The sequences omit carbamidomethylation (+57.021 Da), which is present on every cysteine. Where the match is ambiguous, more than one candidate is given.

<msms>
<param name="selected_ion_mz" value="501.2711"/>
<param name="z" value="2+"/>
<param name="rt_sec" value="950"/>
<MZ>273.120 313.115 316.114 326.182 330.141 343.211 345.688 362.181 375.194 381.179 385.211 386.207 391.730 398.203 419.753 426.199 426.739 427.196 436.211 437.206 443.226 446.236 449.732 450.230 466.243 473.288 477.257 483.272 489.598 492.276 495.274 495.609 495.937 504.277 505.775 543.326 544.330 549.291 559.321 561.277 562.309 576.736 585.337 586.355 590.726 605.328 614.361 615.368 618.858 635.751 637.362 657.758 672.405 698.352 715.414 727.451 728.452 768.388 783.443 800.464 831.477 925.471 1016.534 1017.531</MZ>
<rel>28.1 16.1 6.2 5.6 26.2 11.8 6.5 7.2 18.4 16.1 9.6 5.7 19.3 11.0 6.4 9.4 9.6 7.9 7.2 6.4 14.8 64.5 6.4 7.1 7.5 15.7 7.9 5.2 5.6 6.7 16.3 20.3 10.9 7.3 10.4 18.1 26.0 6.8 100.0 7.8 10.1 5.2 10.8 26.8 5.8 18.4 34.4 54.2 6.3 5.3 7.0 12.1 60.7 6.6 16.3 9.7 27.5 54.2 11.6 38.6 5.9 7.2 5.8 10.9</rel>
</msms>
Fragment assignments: y4 at 446.236, y5 at 559.321, y6 at 672.405, y7 at 800.464, b3 at 330.141, b4 at 443.226, y7-NH3 at 783.443, y7-H2O++ at 391.730, b3-NH3 at 313.115, b4-NH3 at 426.199, int. LAEA at 385.211
Proposed peptide: SNQLLAEAR 99%
Elemental formula: C41H72N14O15; Precursor error: -2.5 ppm; Explained intensity: 35%; Bonds covered: 4 of 8; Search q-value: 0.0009; Protein match: Siderophore biosynthesis aminotransferase (MXAN_3640, Q1D696); Organism: Myxococcus xanthus; Precursor neutral mass: 1000.528 Da; Residues whose order the peaks leave open: S1-N2, A6-R9

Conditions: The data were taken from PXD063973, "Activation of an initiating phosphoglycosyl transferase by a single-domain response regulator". Sample: Myxococcus xanthus DK 1622. Conditions of this sample: strain: DK1622 background; material: cells. Protease for the digest: trypsin. Note that the data were acquired on Orbitrap Exploris 480 with HCD fragmentation.